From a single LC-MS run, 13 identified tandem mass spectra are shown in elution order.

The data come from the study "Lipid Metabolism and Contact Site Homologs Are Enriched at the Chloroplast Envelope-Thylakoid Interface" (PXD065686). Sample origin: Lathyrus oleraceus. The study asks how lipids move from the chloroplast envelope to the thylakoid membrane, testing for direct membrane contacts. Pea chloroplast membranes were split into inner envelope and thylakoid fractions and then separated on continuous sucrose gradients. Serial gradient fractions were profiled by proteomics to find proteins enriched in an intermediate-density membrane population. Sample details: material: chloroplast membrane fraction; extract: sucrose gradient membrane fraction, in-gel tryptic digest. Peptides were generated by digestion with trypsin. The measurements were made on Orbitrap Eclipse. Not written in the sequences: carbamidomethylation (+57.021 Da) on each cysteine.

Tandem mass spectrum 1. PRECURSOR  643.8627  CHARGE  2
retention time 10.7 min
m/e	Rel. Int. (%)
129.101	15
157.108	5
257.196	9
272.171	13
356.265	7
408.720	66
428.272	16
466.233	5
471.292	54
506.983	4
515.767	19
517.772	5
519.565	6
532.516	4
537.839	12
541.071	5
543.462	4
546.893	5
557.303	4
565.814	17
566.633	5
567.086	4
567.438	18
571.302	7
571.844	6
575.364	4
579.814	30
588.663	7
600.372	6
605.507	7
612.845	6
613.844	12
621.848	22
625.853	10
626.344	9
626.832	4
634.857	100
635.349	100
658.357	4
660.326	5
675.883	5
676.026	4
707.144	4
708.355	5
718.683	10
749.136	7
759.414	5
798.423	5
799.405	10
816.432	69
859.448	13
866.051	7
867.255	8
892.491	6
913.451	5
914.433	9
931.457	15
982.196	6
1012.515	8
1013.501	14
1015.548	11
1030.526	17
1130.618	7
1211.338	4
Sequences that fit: {"KKVDGTTERPR": "confident, 99%"}
Molecular formula: C53H95N19O18
Matched intensity: 69%
Protein match: Large ribosomal subunit protein uL18c (KIW84_010377, A0A9D5BBD9)
Observed mass: 1285.711 Da
Residues whose order the peaks leave open: T7-E8, P10-R11
Marked peaks:
634.86  prec-H2O²⁺
635.35  prec-NH3²⁺
816.43  y7
408.72  y7²⁺
471.29  b4
579.81  y10²⁺
515.77  y9²⁺
1030.53  y9
428.27  y3
931.46  y8
1013.50  y9-NH3
272.17  y2
859.45  b8
1015.55  b9
799.41  y7-NH3
914.43  y8-NH3
257.20  b2
1012.52  y9-H2O
571.30  y10-NH3²⁺
356.27  b3
157.11  y1-H2O
798.42  y7-H2O
466.23  y8²⁺
759.41  y6
913.45  y8-H2O
658.36  y5

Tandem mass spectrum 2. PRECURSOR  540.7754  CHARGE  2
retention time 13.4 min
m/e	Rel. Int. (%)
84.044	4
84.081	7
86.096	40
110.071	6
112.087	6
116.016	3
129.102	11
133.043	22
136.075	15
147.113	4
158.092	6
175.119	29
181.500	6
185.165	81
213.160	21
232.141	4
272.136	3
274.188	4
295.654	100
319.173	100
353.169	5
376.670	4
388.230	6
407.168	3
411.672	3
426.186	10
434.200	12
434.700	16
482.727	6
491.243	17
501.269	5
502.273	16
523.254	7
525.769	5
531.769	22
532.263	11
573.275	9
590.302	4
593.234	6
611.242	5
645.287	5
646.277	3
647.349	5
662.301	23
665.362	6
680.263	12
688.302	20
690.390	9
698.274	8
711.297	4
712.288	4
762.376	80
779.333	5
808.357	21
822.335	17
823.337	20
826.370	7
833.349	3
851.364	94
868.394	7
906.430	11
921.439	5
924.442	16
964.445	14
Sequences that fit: {"VIYDRDSGR": "confident, 99%"}
Molecular formula: C45H73N15O16
Matched intensity: 70%
Protein match: RNA-binding protein cp29b (KIW84_061957, A0A9D4W3X4)
Observed mass: 1079.536 Da
Residues whose order the peaks leave open: V1-I2
Marked peaks:
295.65  y5²⁺
319.17  y3
851.36  y7-NH3
185.17  a2
762.38  b6
86.10  imm(L/I)
175.12  y1
531.77  prec-H2O²⁺
213.16  b2
688.30  y6-NH3
434.70  y7²⁺
136.08  imm(Y)
964.45  y8-NH3
434.20  y4
906.43  b8
532.26  prec-NH3²⁺
426.19  y7-NH3²⁺
573.28  y5-NH3
868.39  y7
112.09  imm(R-NH3)
158.09  y1-NH3
482.73  y8-NH3²⁺
353.17  y6²⁺
647.35  b5
590.30  y5
232.14  y2
272.14  internal DR
Probably mixed in: ESAHGESVCCNNVR [z=3] - y2 274.19, y3 388.23, y4 502.27, b6 611.24, y5 662.30, b7 698.27, y6 822.34

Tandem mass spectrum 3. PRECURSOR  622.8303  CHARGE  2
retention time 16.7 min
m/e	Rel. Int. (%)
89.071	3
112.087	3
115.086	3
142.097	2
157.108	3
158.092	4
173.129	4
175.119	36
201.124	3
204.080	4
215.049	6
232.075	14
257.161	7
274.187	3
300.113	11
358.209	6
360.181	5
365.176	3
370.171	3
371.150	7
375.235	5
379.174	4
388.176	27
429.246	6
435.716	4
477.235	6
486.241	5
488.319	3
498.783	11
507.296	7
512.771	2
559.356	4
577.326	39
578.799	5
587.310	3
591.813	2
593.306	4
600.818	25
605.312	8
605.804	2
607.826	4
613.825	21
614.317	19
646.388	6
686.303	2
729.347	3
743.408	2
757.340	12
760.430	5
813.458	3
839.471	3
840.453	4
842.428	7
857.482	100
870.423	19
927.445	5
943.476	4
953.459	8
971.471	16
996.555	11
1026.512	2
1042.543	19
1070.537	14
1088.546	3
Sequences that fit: {"ACRPNSALTVR": "confident, 99%"}
Molecular formula: C50H89N19O16S
Matched intensity: 79%
Protein match: Outer envelope protein 80 (KIW84_057916, A0A9D4X4X6)
Observed mass: 1243.646 Da
Residues whose order the peaks leave open: none
Marked peaks:
857.48  y8
175.12  y1
388.18  b3
613.83  prec-H2O²⁺
614.32  prec-NH3²⁺
870.42  b8
1042.54  a10
971.47  b9
1070.54  b10
232.08  b2
757.34  b7
498.78  y9-NH3²⁺
996.56  y9-NH3
953.46  b9-H2O
507.30  y9²⁺
842.43  a8
371.15  b3-NH3
257.16  y2-NH3
429.25  y8²⁺
646.39  y6
477.24  b9-H2O²⁺
358.21  y3-NH3
486.24  b9²⁺
760.43  y7
578.80  y10-NH3²⁺
375.24  y3
360.18  a3
158.09  y1-NH3
559.36  y5
840.45  y8-NH3
435.72  b8²⁺
204.08  a2
379.17  b7²⁺
173.13  internal TV-CO
943.48  a9
112.09  imm(R-NH3)
488.32  y4
839.47  y8-H2O
274.19  y2
370.17  internal PNSA
729.35  a7
201.12  internal TV
157.11  y1-H2O
587.31  y10²⁺
743.41  y7-NH3
686.30  b6

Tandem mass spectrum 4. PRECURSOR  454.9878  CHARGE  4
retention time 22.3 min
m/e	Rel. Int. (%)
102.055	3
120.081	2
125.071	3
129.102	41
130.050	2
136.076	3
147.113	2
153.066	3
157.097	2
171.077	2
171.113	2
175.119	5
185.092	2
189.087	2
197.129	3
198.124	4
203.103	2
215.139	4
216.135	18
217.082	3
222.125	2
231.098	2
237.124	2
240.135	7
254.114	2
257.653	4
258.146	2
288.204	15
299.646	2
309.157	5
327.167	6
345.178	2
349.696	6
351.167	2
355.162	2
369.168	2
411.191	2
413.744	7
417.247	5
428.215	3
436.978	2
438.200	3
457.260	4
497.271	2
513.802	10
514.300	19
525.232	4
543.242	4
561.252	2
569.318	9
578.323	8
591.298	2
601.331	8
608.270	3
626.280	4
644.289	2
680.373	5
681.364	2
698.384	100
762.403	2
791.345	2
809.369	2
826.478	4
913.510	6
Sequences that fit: {"EKSESTELSKPSPEIR": "confident, 99%"}
Molecular formula: C76H129N21O30
Matched intensity: 72%
Protein match: Protein TRIGALACTOSYLDIACYLGLYCEROL 5, chloroplastic (KIW84_051389, A0A9D4WJW9)
Observed mass: 1815.922 Da
Residues whose order the peaks leave open: E1-K2, E4-S5
Marked peaks:
698.38  y6
514.30  y4
216.14  internal KS
288.20  y2
513.80  y9²⁺
569.32  y10-H2O²⁺
578.32  y10²⁺
601.33  y5
240.14  b2-H2O
413.74  y7²⁺
913.51  y8
349.70  y6²⁺
327.17  b3-H2O
680.37  y6-H2O
175.12  y1
417.25  y3
457.26  y8²⁺
543.24  b5-H2O
257.65  y4²⁺
198.12  internal KS-H2O
826.48  y7
102.06  a1
217.08  internal SE
497.27  y4-NH3
231.10  internal TE
681.36  y6-NH3
171.08  internal ST-H2O
185.09  internal PS
189.09  internal ST
411.19  internal PSPE
203.10  internal TE-CO
157.10  internal PS-CO
345.18  b3
644.29  b6-H2O
258.15  b2
791.35  b7
561.25  b5

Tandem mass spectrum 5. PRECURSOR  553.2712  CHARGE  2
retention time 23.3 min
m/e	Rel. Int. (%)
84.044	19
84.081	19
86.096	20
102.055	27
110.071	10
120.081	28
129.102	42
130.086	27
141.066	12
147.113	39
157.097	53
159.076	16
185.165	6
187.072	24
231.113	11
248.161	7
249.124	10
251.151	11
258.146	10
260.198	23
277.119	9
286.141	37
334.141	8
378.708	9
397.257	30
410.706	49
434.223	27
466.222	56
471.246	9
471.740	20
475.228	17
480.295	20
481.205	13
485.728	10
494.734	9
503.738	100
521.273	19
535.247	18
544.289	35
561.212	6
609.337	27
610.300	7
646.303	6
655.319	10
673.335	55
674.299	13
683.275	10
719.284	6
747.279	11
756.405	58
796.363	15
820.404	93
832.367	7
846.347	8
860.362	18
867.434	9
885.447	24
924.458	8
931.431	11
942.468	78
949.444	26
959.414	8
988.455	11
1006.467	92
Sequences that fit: {"VGEFEM(+15.99)HLK": "confident, 99%"}
Molecular formula: C49H76N12O15S
Matched intensity: 85%
Observed mass: 1104.528 Da
Residues whose order the peaks leave open: none
Marked peaks:
503.74  y8²⁺
820.40  y6
1006.47  y8
942.47  y8-CH4SO
756.41  y6-CH4SO
466.22  y7-H2O²⁺
673.34  y5
157.10  b2
410.71  y6²⁺
129.10  a2
147.11  y1
286.14  b3
544.29  y4
397.26  y3
120.08  imm(F)
130.09  y1-NH3
102.06  imm(E)
609.34  y5-CH4SO
949.44  y7
885.45  y7-CH4SO
187.07  internal GE
260.20  y2
480.30  y4-CH4SO
471.74  y8-CH4SO²⁺
86.10  imm(L/I)
84.08  imm(K-NH3)
84.04  imm(E-H2O)
521.27  prec-CH4SO²⁺
475.23  y7²⁺
159.08  internal GE-CO
988.46  y8-H2O
931.43  y7-H2O
251.15  internal HL
249.12  internal EF-CO
655.32  y5-H2O
110.07  imm(H)
258.15  a3
277.12  internal EF
494.73  y8-H2O²⁺
378.71  y6-CH4SO²⁺
334.14  internal GEF
846.35  b7
561.21  internal FEM(+15.99)H

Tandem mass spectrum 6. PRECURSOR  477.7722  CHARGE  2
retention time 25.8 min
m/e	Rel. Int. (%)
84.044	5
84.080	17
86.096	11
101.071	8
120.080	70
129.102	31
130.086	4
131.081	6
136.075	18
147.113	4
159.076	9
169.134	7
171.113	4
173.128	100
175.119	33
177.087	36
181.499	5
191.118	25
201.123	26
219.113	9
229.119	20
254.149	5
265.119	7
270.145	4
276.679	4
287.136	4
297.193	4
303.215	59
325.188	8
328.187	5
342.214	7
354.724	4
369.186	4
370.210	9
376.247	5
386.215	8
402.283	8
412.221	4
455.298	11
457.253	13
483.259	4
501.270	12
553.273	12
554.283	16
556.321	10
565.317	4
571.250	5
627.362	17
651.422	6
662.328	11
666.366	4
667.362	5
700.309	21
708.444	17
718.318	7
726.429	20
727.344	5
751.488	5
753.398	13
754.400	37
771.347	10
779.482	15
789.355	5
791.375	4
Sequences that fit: {"VEVAVAPGGR": "confident, 99%"}
Molecular formula: C41H71N13O13
Matched intensity: 18%
Observed mass: 953.530 Da
Residues whose order the peaks leave open: V1-E2, P7-G9
Marked peaks:
175.12  y1
201.12  a2
726.43  y8
229.12  b2
627.36  y7
457.25  y5
556.32  y6
386.22  y4
84.04  imm(E-H2O)
328.19  b3
369.19  y4-NH3
Probably mixed in: LKGGVPVGASA [z=2] - y2 177.09, b5 455.30, y6 501.27, b7 651.42, b8 708.44, b9 779.48

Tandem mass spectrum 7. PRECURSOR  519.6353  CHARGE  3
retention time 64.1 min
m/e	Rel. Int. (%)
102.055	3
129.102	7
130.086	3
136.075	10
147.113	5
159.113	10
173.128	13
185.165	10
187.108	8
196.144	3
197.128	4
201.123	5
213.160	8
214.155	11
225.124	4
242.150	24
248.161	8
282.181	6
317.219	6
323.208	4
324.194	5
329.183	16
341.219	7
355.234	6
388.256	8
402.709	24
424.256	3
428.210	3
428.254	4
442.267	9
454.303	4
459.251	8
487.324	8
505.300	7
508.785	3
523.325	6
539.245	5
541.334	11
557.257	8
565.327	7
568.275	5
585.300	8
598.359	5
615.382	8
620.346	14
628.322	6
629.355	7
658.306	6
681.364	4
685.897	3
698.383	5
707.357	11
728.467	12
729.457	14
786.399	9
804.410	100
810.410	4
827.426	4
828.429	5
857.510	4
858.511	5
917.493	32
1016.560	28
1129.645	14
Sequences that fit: {"VSIQIVLPSDKETK": "confident, 99%"}
Molecular formula: C69H121N17O23
Matched intensity: 76%
Protein match: SOUL heme-binding family protein (KIW84_010657, A0A9D5BA31)
Observed mass: 1555.884 Da
Residues whose order the peaks leave open: V1-S2, S9-D10, K11-E12
Marked peaks:
804.41  y7
917.49  y8
1016.56  y9
402.71  y7²⁺
242.15  internal IQ
329.18  internal SIQ
620.35  y11-H2O²⁺
1129.65  y10
173.13  internal SI-CO
541.33  b5
707.36  y6
214.16  internal IQ-CO
159.11  a2
185.17  internal IV-CO
442.27  internal SIQI
786.40  y7-H2O
557.26  internal PSDKE
187.11  b2
459.25  y8²⁺
213.16  internal IV
248.16  y2
505.30  y4
629.36  y11²⁺
565.33  y10²⁺
129.10  y1-H2O
341.22  internal QIV
523.33  b5-H2O
282.18  b3-H2O
658.31  internal PSDKET
355.23  internal IQI
201.12  internal SI
147.11  y1
428.25  b4
454.30  internal IQIV
685.90  y12²⁺
508.79  y9²⁺
130.09  y1-NH3
102.06  imm(E)

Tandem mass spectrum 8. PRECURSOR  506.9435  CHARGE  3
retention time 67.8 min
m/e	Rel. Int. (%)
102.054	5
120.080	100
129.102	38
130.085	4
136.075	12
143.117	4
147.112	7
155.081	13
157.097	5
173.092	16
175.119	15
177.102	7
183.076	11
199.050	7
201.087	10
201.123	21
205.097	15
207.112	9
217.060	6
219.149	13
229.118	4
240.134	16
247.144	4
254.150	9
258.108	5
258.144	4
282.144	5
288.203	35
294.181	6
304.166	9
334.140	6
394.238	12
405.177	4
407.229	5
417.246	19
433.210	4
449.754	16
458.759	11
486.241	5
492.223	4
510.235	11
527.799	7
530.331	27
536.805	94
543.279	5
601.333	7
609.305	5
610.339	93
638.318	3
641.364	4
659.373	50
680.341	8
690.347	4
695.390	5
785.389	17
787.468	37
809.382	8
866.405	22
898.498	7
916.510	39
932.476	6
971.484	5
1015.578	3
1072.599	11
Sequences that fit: {"EAVFGVEKEIEIR": "confident, 99%"}
Molecular formula: C68H111N17O22
Matched intensity: 81%
Protein match: Chaperone protein dnaJ A6 (KIW84_052724, A0A9D4WQT0)
Observed mass: 1517.809 Da
Residues whose order the peaks leave open: none
Marked peaks:
120.08  imm(F)
536.81  y9²⁺
610.34  y10²⁺
659.37  y5
916.51  y7
129.10  internal GV-CO
787.47  y6
288.20  y2
530.33  y4
201.12  internal VE-CO
417.25  y3
240.13  internal EK-H2O
173.09  a2
449.75  y7-H2O²⁺
205.10  internal FG
175.12  y1
219.15  internal VF-CO
394.24  y6²⁺
458.76  y7²⁺
1072.60  y9
183.08  b2-H2O
201.09  b2
304.17  internal VFG
177.10  internal FG-CO
601.33  y10-H2O²⁺
527.80  y9-H2O²⁺
898.50  y7-H2O
543.28  b10-NH3²⁺
102.05  a1
282.14  b3-H2O
695.39  y12²⁺
157.10  internal GV
971.48  b9-H2O
407.23  y10³⁺
433.21  internal FGVE
258.14  internal EK
641.36  y5-H2O
229.12  internal VE
247.14  internal VF
1015.58  y8

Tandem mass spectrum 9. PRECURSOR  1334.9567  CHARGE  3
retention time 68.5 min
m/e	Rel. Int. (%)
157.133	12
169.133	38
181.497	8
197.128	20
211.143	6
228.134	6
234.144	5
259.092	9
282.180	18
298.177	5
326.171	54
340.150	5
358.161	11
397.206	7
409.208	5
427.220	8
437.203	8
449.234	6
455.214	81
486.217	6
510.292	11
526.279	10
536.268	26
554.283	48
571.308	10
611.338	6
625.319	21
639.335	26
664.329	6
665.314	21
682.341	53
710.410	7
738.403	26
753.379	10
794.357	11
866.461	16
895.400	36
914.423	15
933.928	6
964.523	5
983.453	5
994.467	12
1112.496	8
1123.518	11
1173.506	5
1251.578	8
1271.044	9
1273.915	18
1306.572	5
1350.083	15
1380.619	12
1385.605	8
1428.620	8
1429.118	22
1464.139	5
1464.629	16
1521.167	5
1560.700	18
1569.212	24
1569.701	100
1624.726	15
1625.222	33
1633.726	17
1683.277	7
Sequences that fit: {"ALPVEEVQPLASASASNDGSDVENNKEQEVTEESNTSK": "probable, 90%"}
Molecular formula: C163H264N46O71
Matched intensity: 63%
Observed mass: 4001.848 Da
Residues whose order the peaks leave open: A1-P3, V4-E5, P9-L10, S12-D18, G19-K26, N35-T36, S37-K38
Marked peaks:
455.21  internal PVEE
326.17  internal PVE
682.34  internal PVEEVQ
554.28  internal PVEEV
895.40  y8
1625.22  y31-NH3²⁺ M+1
639.34  b6
536.27  y5
738.40  b7
1569.21  y30²⁺
1429.12  y27²⁺ M+1
665.31  y6
282.18  b3
1560.70  y30-NH3²⁺
1464.63  y28²⁺ M+1
866.46  b8
1624.73  y31-NH3²⁺
157.13  a2
1380.62  y12
994.47  y9
510.29  b5
794.36  y7
358.16  internal VEE
1123.52  y10
1112.50  y20²⁺
1251.58  y11
1428.62  y27²⁺
710.41  a7
449.23  y4
611.34  a6
486.22  internal EEVQ
1464.14  y28²⁺
340.15  internal VEE-H2O
234.14  y2

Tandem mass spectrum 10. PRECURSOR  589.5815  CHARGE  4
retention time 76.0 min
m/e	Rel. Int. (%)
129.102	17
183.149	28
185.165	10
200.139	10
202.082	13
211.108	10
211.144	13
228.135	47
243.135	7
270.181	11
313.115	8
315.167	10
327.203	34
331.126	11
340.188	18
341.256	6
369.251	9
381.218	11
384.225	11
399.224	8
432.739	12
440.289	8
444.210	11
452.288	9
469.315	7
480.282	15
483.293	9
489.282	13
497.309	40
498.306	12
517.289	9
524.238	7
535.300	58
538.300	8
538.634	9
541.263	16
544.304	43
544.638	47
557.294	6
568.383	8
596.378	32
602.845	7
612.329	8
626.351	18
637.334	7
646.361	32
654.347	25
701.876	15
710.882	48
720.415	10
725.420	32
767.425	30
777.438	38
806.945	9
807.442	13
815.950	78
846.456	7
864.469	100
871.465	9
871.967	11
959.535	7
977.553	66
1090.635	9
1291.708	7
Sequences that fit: {"VQVIGVEPLESNILSGGKPGPHK": "confident, 99%"}
Molecular formula: C105H175N29O32
Matched intensity: 89%
Protein match: Cysteine synthase (KIW84_073094, A0A9D4VMZ2)
Observed mass: 2354.297 Da
Residues whose order the peaks leave open: V1-Q2, G17-K18, G20-K23
Marked peaks:
864.47  y9
815.95  y16²⁺
977.55  y10
535.30  y5
710.88  y14²⁺
544.64  y16³⁺ M+1
228.14  b2
544.30  y16³⁺
497.31  b5
777.44  y8
327.20  b3
596.38  b6
725.42  b7
646.36  y13²⁺
767.43  y15²⁺
183.15  internal PL-CO
654.35  internal PLESNI
340.19  internal EPL
129.10  y1-H2O
541.26  internal PLESN
480.28  b5-NH3
701.88  y14-H2O²⁺
211.14  internal PL
807.44  y16-NH3²⁺
489.28  y10²⁺
202.08  internal SN
432.74  y9²⁺
444.21  internal LESN
270.18  internal VIG
331.13  internal ESN
871.97  y17-NH3²⁺
720.42  y7
211.11  b2-NH3
200.14  a2
315.17  internal SNI
1090.64  y11
806.95  y16-H2O²⁺
871.47  y17-H2O²⁺
369.25  internal VIGV
440.29  b4
568.38  a6
399.22  internal IGVE
313.12  internal ESN-H2O
469.32  a5
602.85  y12²⁺
959.54  b19²⁺
1291.71  y13
846.46  y9-H2O
243.14  internal LE

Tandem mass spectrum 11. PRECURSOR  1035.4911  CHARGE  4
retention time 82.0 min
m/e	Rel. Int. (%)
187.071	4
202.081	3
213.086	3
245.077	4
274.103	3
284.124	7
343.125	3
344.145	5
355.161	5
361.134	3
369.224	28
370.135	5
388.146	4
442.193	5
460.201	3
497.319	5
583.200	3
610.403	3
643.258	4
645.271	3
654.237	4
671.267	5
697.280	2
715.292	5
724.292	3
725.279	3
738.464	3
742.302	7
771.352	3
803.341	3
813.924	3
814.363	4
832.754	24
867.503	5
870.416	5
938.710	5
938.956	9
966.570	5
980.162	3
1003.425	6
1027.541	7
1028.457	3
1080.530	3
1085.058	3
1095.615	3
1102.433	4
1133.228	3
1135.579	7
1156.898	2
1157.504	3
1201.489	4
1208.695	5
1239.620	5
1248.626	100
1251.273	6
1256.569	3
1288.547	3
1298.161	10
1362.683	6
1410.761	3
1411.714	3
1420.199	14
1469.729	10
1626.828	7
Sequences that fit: {"ADSNPDAASASDVVDEVPETDAEKVSESDLEVEQLKPPR": "confident, 99%"}
Molecular formula: C172H276N46O72
Matched intensity: 85%
Protein match: 60S ribosomal protein L19 (KIW84_025144, A0A9D4YIQ2)
Observed mass: 4137.935 Da
Residues whose order the peaks leave open: A1-D2, P5-A7, S9-A10, S11-D12, P18-E19, A22-V25, S26-E27, S28-D29, P37-R39
Marked peaks:
1248.63  y22²⁺
369.22  y3
832.75  y22³⁺
1420.20  y25²⁺
1298.16  y23²⁺
1469.73  y26²⁺
1626.83  y14
742.30  b8
1135.58  y20²⁺
1027.54  y18²⁺
284.12  internal PDA
1362.68  y24²⁺
1251.27  y35³⁺
1208.70  y10
344.15  internal VDE
497.32  y4
1239.62  y22-H2O²⁺
867.50  y7
370.14  b4-H2O
671.27  b7
355.16  internal PDAA
966.57  y8
442.19  internal PDAAS
388.15  b4
1102.43  b12
643.26  internal PETDAE
654.24  b7-NH3
245.08  internal DE
1201.49  b13
187.07  b2
1095.62  y9
1410.76  y12
361.13  internal SASD
583.20  b6-NH3
738.46  y6
1080.53  y29³⁺
1133.23  y31³⁺
1085.06  y19²⁺
980.16  y26³⁺
725.28  b8-NH3
274.10  b3
610.40  y5
813.92  y14²⁺
724.29  b8-H2O
202.08  internal SN
213.09  internal PD
1156.90  y32³⁺

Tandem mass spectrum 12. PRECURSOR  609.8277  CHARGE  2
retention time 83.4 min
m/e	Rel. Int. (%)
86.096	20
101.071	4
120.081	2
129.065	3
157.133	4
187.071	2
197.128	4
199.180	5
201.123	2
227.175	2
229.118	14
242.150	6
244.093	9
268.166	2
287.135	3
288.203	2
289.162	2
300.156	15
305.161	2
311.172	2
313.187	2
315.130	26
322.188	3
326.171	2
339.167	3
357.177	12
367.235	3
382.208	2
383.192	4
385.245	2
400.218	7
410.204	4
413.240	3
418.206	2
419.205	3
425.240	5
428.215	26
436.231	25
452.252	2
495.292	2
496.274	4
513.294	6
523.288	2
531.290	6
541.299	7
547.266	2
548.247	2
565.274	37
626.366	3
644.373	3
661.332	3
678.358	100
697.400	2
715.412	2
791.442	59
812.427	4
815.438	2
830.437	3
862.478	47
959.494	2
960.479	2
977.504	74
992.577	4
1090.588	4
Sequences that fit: {"GAIDAIIENRF": "confident, 99%"}
Molecular formula: C54H87N15O17
Matched intensity: 82%
Protein match: ATP-dependent Clp protease proteolytic subunit (KIW84_030541, A0A9D5AWC5)
Observed mass: 1217.641 Da
Residues whose order the peaks leave open: G1-A2, R10-F11
Marked peaks:
678.36  y5
977.50  y8
791.44  y6
862.48  y7
565.27  y4
428.22  b5
436.23  y3
86.10  imm(L/I)
300.16  internal AID
229.12  internal ID
357.18  b4
244.09  internal EN
400.22  a5
541.30  b6
242.15  b3
199.18  internal II-CO
101.07  a2
410.20  b5-H2O
1090.59  y9
661.33  y5-NH3
339.17  b4-H2O
413.24  internal IDAI
419.21  y3-NH3
129.07  b2
322.19  y2
960.48  y8-NH3
201.12  internal ID-CO
547.27  y4-H2O
959.49  y8-H2O
548.25  y4-NH3
227.18  internal II
187.07  internal DA
523.29  b6-H2O
305.16  y2-NH3
120.08  imm(F)

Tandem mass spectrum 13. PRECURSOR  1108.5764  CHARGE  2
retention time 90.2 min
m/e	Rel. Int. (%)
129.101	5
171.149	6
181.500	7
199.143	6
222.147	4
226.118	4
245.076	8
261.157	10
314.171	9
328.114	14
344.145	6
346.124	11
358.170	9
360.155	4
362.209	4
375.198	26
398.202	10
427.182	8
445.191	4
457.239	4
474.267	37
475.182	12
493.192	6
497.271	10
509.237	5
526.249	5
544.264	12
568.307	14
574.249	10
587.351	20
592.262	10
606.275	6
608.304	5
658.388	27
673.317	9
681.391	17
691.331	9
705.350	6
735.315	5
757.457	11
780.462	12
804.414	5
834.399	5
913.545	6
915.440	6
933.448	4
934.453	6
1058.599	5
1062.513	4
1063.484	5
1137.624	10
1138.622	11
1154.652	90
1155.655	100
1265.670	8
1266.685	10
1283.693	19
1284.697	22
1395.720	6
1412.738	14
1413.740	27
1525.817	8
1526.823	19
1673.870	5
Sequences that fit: {"VVDETFLEEPGSGVVAIVNNK": "confident, 99%"}
Molecular formula: C98H158N24O34
Matched intensity: 72%
Protein match: Polyamine N-acetyltransferase 1 (KIW84_072501, A0A9D4VMG0)
Observed mass: 2215.138 Da
Residues whose order the peaks leave open: E4-T5, P10-S12, G13-V14, N20-K21
Marked peaks:
1155.66  y12 M+1
1154.65  y12
474.27  y4
658.39  y6
375.20  y3
1284.70  y13 M+1
587.35  y5
1283.69  y13
1412.74  y14
328.11  internal DET-H2O
544.26  b5
757.46  y7
1138.62  y12-NH3 M+1
346.12  internal DET
1137.62  y12-NH3
261.16  y2
497.27  internal PGSGVV
398.20  internal PGSGV
691.33  b6
673.32  b6-H2O
358.17  y3-NH3
314.17  b3
1525.82  y15
245.08  internal DE
199.14  b2
171.15  a2
344.15  internal VDE
915.44  b8-H2O
913.55  y9
493.19  internal DETF
1395.72  y14-NH3
804.41  b7
526.25  b5-H2O
129.10  y1-H2O
445.19  internal VDET
933.45  b8
457.24  y4-NH3
362.21  internal TFL